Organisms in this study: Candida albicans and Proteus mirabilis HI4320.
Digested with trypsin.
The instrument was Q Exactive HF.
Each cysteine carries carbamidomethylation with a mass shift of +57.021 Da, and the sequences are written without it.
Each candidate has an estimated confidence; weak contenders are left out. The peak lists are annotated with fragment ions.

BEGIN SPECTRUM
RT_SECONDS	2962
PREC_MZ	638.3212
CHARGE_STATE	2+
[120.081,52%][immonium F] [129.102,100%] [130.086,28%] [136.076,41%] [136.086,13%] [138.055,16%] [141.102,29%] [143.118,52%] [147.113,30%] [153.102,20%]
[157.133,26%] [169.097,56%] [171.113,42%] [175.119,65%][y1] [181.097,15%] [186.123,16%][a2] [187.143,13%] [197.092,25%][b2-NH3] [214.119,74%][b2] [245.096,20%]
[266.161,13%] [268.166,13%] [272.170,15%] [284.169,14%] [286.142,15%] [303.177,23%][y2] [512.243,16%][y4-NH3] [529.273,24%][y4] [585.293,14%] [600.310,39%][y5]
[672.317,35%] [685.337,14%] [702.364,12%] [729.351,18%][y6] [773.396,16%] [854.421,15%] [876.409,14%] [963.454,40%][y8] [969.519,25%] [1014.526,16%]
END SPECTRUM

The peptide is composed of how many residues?
Residues: 11.

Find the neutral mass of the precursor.
Using (m/z − 1.00728) × 2, the mass is 1274.628 Da.

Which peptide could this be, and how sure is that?
VNVSFEAPEQR
Assignment confidence: 0.99
Alternative assignments: -

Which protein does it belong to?
Lipoprotein (PMI2770, B4EYT4, Proteus mirabilis), residues 176 to 186.

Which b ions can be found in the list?
b2.

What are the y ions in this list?
y1, y2, y4, y5, y6 and y8.

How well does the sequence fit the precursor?
The m/z should be 638.3200 in theory, so the error is +1.8 ppm.